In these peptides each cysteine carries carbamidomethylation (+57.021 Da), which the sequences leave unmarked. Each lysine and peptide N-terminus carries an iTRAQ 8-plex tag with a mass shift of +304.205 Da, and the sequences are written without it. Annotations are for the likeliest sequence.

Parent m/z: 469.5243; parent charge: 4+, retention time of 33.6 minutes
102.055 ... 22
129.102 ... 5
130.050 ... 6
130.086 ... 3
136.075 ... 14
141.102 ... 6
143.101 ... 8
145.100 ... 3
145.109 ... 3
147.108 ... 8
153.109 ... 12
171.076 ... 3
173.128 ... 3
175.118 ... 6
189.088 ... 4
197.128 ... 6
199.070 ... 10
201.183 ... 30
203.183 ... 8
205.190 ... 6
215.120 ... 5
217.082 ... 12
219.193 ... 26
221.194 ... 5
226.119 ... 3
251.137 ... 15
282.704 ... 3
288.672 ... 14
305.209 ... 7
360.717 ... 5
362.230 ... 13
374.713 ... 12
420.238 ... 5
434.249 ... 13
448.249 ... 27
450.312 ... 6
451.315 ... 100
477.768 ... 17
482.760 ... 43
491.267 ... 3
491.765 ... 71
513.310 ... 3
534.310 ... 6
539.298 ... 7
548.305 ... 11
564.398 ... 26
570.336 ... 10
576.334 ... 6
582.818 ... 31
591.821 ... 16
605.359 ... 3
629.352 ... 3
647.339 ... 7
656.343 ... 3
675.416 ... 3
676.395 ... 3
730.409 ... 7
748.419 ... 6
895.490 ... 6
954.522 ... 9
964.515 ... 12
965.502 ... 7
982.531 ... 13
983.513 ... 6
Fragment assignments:
451.315,y1
564.398,y2
282.704,y2^2+
576.334,b2
288.672,b2^2+
748.419,b4
374.713,b4^2+
895.490,b5
448.249,b5^2+
982.531,b6
491.765,b6^2+
548.305,b7^2+
591.821,b8^2+
656.343,b9^2+
730.409,b4-H2O
964.515,b6-H2O
965.502,b6-NH3
482.760,b6-H2O^2+
539.298,b7-H2O^2+
582.818,b8-H2O^2+
647.339,b9-H2O^2+
954.522,a6
189.088,int SE-CO
199.070,int SE-H2O
217.082,int SE
102.055,immonium E
305.209,intact tag
Ranked matches: {"RDATFSISELK": 0.98}
PTMs: only the fixed ones | Theoretical neutral mass: 1874.0723 Da | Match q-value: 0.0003 | Precursor neutral mass: 1874.068 Da | Stretches of unproven order: R1-D2, A3-T4

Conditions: Digest: trypsin. Instrument used: Q Exactive.